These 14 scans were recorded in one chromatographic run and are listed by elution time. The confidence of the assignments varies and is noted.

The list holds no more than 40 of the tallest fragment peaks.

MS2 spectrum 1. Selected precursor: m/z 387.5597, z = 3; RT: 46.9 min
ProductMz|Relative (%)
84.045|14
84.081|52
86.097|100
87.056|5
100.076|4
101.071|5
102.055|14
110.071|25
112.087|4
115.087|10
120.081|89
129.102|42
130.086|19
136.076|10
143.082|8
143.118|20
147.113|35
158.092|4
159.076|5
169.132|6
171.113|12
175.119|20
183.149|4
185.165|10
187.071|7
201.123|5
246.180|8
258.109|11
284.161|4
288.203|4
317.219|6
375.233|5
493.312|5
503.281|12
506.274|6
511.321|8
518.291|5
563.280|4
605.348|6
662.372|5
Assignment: TAPKIFGGEIK (confidence 75%)
Explained peaks: 86.097 -> imm(L/I), 120.081 -> imm(F), 84.081 -> imm(K-NH3), 129.102 -> y(1)-H2O, 147.113 -> y(1), 130.086 -> y(1)-NH3, 102.055 -> imm(E), 84.045 -> imm(E-H2O), 503.281 -> y(5), 511.321 -> b(5), 187.071 -> int. GE, 493.312 -> b(5)-H2O, 159.076 -> int. GE-CO

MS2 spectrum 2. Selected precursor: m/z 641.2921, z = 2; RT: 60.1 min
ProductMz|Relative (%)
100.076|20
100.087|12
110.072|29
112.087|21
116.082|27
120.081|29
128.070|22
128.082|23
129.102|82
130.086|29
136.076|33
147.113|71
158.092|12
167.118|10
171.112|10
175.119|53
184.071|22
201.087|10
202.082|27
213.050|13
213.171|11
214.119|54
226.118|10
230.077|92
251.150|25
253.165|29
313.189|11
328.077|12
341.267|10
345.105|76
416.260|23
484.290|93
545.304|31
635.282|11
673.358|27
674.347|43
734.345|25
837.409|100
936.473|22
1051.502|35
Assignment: NDDVYEELQR isolated at M+1 (confidence 99%)
Modified residues: none
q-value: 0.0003
Residues the ladder does not order: N1-D2, L8-Q9
Explained peaks: 837.409 -> y(6), 230.077 -> b(2), 345.105 -> b(3), 175.119 -> y(1), 674.347 -> y(5), 1051.502 -> y(8), 136.076 -> imm(Y), 545.304 -> y(4), 202.082 -> a(2), 416.260 -> y(3), 936.473 -> y(7), 112.087 -> imm(R-NH3), 213.050 -> b(2)-NH3, 328.077 -> b(3)-NH3, 158.092 -> y(1)-NH3

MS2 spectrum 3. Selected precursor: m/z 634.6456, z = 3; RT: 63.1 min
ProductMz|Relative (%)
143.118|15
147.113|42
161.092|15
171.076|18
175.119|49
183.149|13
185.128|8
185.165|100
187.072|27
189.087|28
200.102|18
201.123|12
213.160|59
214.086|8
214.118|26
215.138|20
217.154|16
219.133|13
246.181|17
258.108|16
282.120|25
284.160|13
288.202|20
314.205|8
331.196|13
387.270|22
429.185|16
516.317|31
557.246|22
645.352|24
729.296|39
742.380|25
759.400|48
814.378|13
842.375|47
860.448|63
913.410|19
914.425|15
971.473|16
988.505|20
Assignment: SGHFQN(+0.98)GLAQTNEEVIR isolated at M+1 (confidence 90%)
Modified residues: deamidation on N6
Residues the ladder does not order: S1-H3, N6-G7
Explained peaks: 185.165 -> int. VI-CO, 860.448 -> y(7), 213.160 -> int. VI, 175.119 -> y(1), 759.400 -> y(6), 842.375 -> b(8), 729.296 -> b(7), 516.317 -> y(4), 282.120 -> b(3), 742.380 -> y(6)-NH3, 645.352 -> y(5), 557.246 -> b(5), 387.270 -> y(3), 288.202 -> y(2), 988.505 -> y(8), 913.410 -> b(9), 200.102 -> int. AQ, 971.473 -> y(8)-NH3, 429.185 -> b(4), 814.378 -> a(8), 185.128 -> int. LA

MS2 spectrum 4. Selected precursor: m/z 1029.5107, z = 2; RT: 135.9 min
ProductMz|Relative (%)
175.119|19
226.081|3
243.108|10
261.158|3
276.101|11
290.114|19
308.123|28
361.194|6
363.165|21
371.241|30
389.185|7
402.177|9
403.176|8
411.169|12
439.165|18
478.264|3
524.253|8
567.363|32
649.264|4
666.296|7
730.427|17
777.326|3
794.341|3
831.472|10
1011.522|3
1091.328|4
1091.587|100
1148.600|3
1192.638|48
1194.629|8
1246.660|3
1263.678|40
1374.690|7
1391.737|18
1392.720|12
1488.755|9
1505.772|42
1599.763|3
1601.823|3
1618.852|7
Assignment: YSGMINQATPYTYPVPVR isolated at M+1 (confidence 99%)
Modified residues: none
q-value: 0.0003
Residues the ladder does not order: Y1-G3, P10-Y11, P14-V15, P16-V17
Explained peaks: 1091.587 -> y(9), 1192.638 -> y(10), 1505.772 -> y(13), 1263.678 -> y(11), 567.363 -> y(5), 371.241 -> y(3), 308.123 -> b(3), 290.114 -> b(3)-H2O, 175.119 -> y(1), 439.165 -> b(4), 1391.737 -> y(12), 730.427 -> y(6), 411.169 -> a(4), 276.101 -> int. SGM, 243.108 -> int. NQ, 831.472 -> y(7), 1488.755 -> y(13)-NH3, 1374.690 -> y(12)-NH3, 1618.852 -> y(14), 389.185 -> int. SGMI, 666.296 -> b(6), 649.264 -> b(6)-NH3, 1601.823 -> y(14)-NH3, 777.326 -> b(7)-NH3, 794.341 -> b(7), 1246.660 -> y(11)-NH3

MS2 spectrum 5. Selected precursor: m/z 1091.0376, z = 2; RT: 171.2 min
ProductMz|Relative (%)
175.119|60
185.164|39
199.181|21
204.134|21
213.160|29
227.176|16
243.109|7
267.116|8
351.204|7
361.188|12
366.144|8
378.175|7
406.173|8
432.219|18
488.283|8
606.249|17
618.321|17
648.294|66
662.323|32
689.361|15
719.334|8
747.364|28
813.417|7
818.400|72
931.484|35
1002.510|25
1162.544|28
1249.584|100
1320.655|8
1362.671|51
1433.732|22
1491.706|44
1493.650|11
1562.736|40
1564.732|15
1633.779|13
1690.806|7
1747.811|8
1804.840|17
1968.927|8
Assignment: IVYGGGAAEISC(+57.02)ALAVSEAADR isolated at M+1 (confidence 99%)
Modified residues: carbamidomethylation on C12
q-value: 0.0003
Residues the ladder does not order: I1-V2, S17-E18, A20-D21
Explained peaks: 1249.584 -> b(13), 818.400 -> b(9), 648.294 -> y(6), 175.119 -> y(1), 1362.671 -> b(14), 1491.706 -> y(14), 1562.736 -> y(15), 185.164 -> a(2), 931.484 -> b(10), 213.160 -> b(2), 747.364 -> y(7), 1162.544 -> y(11), 1002.510 -> y(10), 432.219 -> y(4), 618.321 -> b(7), 1804.840 -> y(19), 689.361 -> b(8), 1633.779 -> y(16), 361.188 -> y(3), 1747.811 -> y(18), 243.109 -> int. GGGA, 1690.806 -> y(17)

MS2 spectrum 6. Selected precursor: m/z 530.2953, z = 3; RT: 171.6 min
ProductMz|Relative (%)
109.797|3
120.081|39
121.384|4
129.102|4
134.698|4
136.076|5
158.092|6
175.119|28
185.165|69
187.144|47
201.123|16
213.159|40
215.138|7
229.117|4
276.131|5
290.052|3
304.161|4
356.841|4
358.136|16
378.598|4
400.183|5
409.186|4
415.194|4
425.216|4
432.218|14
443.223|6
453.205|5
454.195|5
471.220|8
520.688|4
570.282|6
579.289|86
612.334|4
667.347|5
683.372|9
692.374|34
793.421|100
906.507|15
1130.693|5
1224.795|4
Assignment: LVIN(+0.98)GNAITIFQER (confidence 75%); or LVINGN(+0.98)AITIFQER (confidence 15%)
Explained peaks (best match): 793.421 -> y(6), 579.289 -> y(4), 185.165 -> a(2), 187.144 -> int. IT-CO, 213.159 -> b(2), 120.081 -> imm(F), 692.374 -> y(5), 175.119 -> y(1), 201.123 -> int. IN(+0.98)-CO, 358.136 -> int. N(+0.98)GNA, 906.507 -> y(7), 432.218 -> y(3), 683.372 -> b(7), 215.138 -> int. IT, 158.092 -> y(1)-NH3, 400.183 -> int. IN(+0.98)GN, 229.117 -> int. IN(+0.98), 612.334 -> b(6), 304.161 -> y(2), 415.194 -> y(3)-NH3

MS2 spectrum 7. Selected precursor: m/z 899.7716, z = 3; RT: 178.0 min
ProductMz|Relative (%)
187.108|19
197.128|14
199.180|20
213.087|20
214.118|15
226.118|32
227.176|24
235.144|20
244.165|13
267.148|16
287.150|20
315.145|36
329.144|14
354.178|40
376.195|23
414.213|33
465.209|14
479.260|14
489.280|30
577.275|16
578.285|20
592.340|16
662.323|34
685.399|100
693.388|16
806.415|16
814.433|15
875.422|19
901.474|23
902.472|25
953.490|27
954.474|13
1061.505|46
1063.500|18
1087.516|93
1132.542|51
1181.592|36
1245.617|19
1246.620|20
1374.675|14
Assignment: LVHEITMELDVNDVPDLEEDELK isolated at M+2 (confidence 70%); or LVHEITMELDVN(+0.98)DVPDLEEDELK isolated at M+1 (confidence 20%)
The extra dalton could be deamidation or an isotope peak.
Explained peaks (best match): 1087.516 -> y(9), 1181.592 -> b(10), 953.490 -> b(8), 875.422 -> y(7), 806.415 -> b(7)-H2O, 693.388 -> b(6), 592.340 -> b(5), 329.144 -> int. DVN, 479.260 -> b(4)

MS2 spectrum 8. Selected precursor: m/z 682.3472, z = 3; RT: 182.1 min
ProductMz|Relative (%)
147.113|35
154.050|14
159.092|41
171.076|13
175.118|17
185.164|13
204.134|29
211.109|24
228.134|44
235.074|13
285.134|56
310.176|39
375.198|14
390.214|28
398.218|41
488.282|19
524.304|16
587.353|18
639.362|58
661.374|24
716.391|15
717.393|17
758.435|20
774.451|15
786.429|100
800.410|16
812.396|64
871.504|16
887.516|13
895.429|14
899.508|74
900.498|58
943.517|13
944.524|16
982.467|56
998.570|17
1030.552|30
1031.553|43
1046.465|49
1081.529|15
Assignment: FHLLGAFLVSM(+15.99)GC(+57.02)ATLYK isolated at M+1 (confidence 99%)
Modified residues: oxidation on M11 and carbamidomethylation on C13
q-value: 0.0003
Residues the ladder does not order: F1-H2, L4-A6, S10-M11, G12-A14, T15-L16
Explained peaks: 786.429 -> b(7), 899.508 -> b(8), 812.396 -> y(7), 639.362 -> b(6), 285.134 -> b(2), 982.467 -> y(9)-CH4SO, 1046.465 -> y(9), 398.218 -> b(3), 310.176 -> y(2), 147.113 -> y(1), 758.435 -> a(7), 524.304 -> y(4), 1081.529 -> y(10)-CH4SO, 895.429 -> y(8)-CH4SO, 235.074 -> int. SM(+15.99)

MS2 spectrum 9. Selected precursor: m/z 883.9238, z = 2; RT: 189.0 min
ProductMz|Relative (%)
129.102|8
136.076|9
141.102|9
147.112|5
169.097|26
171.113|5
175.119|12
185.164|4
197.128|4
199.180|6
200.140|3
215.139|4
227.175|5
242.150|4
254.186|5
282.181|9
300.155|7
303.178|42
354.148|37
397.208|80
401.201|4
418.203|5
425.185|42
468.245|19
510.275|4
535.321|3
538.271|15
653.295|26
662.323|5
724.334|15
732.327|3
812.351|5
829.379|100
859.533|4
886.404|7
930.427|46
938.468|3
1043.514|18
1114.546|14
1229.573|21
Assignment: C(+39.99)IPALDALTPANEDQR (confidence 70%)
Explained peaks: 829.379 -> y(7), 397.208 -> int. PALD, 930.427 -> y(8), 425.185 -> b(4), 303.178 -> y(2), 354.148 -> b(3), 169.097 -> int. PA, 653.295 -> b(6), 1229.573 -> y(11), 468.245 -> int. PALDA, 1043.514 -> y(9), 538.271 -> b(5), 724.334 -> b(7), 1114.546 -> y(10), 175.119 -> y(1), 282.181 -> int. IPA, 141.102 -> int. PA-CO, 300.155 -> int. ALD, 812.351 -> y(7)-NH3, 418.203 -> y(3), 197.128 -> int. LT-H2O, 215.139 -> int. LT, 510.275 -> a(5), 401.201 -> int. DALT, 938.468 -> b(9), 732.327 -> y(6)

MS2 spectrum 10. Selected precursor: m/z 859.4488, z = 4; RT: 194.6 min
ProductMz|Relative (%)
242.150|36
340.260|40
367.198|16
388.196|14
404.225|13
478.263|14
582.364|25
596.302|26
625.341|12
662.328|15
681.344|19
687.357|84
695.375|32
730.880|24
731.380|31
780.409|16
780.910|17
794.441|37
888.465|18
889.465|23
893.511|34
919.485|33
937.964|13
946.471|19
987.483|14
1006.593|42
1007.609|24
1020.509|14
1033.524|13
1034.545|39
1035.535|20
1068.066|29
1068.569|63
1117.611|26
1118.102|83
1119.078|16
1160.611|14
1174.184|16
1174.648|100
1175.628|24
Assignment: QREEVVHGVPTEVVC(+57.02)TAFSNSVLVVVTQYGK isolated at M+3 (confidence 85%); or QREEVVHGVPTEVVC(+57.02)TAFSN(+0.98)SVLVVVTQYGK isolated at M+2 (confidence 5%)
The extra dalton could be deamidation or an isotope peak.
Modified residues: carbamidomethylation on C15
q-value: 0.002
Residues the ladder does not order: Q1-V9, P10-E12, C15-A17, F18-V22, T27-Q28, Y29-K31
Explained peaks (best match): 1006.593 -> y(9), 1034.545 -> b(9), 794.441 -> y(7), 893.511 -> y(8), 695.375 -> y(6), 731.380 -> b(13)^2 isotope, 596.302 -> y(5), 730.880 -> b(13)^2, 946.471 -> b(17)^2, 681.344 -> b(12)^2, 780.910 -> b(14)^2 isotope, 780.409 -> b(14)^2, 367.198 -> y(3), 937.964 -> b(17)-NH3^2

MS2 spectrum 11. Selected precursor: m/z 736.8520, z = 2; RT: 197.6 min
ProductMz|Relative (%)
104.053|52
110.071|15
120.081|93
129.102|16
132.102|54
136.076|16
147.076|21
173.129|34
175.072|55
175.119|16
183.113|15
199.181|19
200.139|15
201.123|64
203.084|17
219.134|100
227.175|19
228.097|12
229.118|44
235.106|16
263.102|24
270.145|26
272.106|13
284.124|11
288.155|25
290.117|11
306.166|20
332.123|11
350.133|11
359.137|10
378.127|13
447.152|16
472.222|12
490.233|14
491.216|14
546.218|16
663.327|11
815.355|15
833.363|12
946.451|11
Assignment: IDFDSVSSIMASSL isolated at M+1 (confidence 90%)
Modified residues: none
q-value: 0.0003
Residues the ladder does not order: I1-D2, F3-D4, S5-A11
Explained peaks: 219.134 -> y(2), 120.081 -> imm(F), 201.123 -> a(2), 175.072 -> int. SS, 132.102 -> y(1), 104.053 -> imm(M), 229.118 -> b(2), 288.155 -> y(3)-H2O, 263.102 -> int. DF, 147.076 -> int. SS-CO, 306.166 -> y(3), 203.084 -> int. MA, 235.106 -> int. DF-CO, 490.233 -> y(5)-H2O, 491.216 -> b(4), 378.127 -> int. DFD, 272.106 -> int. MAS-H2O, 833.363 -> b(8)-H2O, 946.451 -> b(9)-H2O, 290.117 -> int. MAS, 350.133 -> int. FDS, 332.123 -> int. FDS-H2O

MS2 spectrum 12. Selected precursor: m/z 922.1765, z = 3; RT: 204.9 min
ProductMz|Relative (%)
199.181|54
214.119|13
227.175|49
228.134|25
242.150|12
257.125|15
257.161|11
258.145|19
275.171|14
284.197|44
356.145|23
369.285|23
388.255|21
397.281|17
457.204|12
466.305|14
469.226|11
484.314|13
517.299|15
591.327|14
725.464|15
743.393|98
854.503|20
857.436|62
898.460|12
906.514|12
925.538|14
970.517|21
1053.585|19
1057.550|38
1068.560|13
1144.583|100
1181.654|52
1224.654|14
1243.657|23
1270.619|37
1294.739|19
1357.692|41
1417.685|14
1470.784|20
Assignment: unidentified

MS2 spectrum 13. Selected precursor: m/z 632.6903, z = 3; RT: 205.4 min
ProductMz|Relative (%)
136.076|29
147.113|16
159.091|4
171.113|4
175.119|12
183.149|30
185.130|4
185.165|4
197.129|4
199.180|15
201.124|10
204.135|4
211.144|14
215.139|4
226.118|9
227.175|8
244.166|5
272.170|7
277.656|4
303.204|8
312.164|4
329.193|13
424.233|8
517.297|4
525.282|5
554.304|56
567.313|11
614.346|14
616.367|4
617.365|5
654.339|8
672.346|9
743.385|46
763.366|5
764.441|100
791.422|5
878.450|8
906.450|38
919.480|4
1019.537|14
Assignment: (+26.02)-IFHTFAYLIPLPQPGR (confidence 85%)
Modified residues: an acetaldehyde adduct on the N-terminus
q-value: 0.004
Residues the ladder does not order: I1-H3, P10-L11, P12-Q13, P14-G15
Explained peaks: 764.441 -> y(7), 554.304 -> y(5), 743.385 -> b(6), 906.450 -> b(7), 183.149 -> int. IP-CO, 136.076 -> imm(Y), 199.180 -> int. LI-CO, 1019.537 -> b(8), 211.144 -> int. IP, 329.193 -> y(3), 175.119 -> y(1), 226.118 -> int. PQ, 672.346 -> b(5), 424.233 -> b(3), 227.175 -> int. LI, 654.339 -> b(5)-H2O, 878.450 -> a(7), 525.282 -> b(4), 312.164 -> y(3)-NH3, 277.656 -> y(5)^2

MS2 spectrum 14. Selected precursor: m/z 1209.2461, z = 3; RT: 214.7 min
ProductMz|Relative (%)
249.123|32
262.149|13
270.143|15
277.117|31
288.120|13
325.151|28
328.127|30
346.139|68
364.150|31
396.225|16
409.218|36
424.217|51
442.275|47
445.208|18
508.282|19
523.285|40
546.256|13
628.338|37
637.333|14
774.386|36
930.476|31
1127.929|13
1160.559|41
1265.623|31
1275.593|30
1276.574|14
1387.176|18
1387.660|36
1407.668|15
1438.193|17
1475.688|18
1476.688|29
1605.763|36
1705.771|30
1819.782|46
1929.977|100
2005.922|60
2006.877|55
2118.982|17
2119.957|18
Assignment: EFSVTDATPFPISLLWN(+0.98)TEAEDTEGVHEVFSR isolated at M+1 (confidence 85%)
Modified residues: deamidation on N17
Residues the ladder does not order: E1-F2, V4-A7, P9-F10, P11-L14, W16-N17, T18-E19, A20-E21, T23-E24, G25-V26, S31-R32
Explained peaks: 346.139 -> b(3)-H2O, 2006.877 -> y(17), 1160.559 -> y(10), 409.218 -> y(3), 1387.660 -> y(24)^2, 774.386 -> y(6), 249.123 -> a(2), 1265.623 -> y(22)^2, 364.150 -> b(3), 277.117 -> b(2), 930.476 -> y(8), 1275.593 -> y(11), 1705.771 -> y(15), 1476.688 -> y(13) isotope, 508.282 -> y(4), 1475.688 -> y(13), 2119.957 -> y(18), 445.208 -> b(4)-H2O, 1438.193 -> y(25)^2, 270.143 -> int. ATP, 637.333 -> y(5), 288.120 -> int. TDA, 262.149 -> y(2), 546.256 -> b(5)-H2O

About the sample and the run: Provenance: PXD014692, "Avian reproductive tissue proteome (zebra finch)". Sample species: Taeniopygia guttata. The study characterises the germline-restricted chromosome (GRC) of the zebra finch and tests whether GRC-linked gene paralogs are translated. Testes from seven males and ovaries from two females were analysed by gel-fractionated shotgun proteomics, searching for peptides specific to GRC-linked versus autosomal paralogs. Conditions of this sample: run type: fraction series; extract: RIPA buffer protein extract, SDS-PAGE in-gel tryptic digest. Protease: trypsin. MS2 spectra: HCD, acquired on Q Exactive.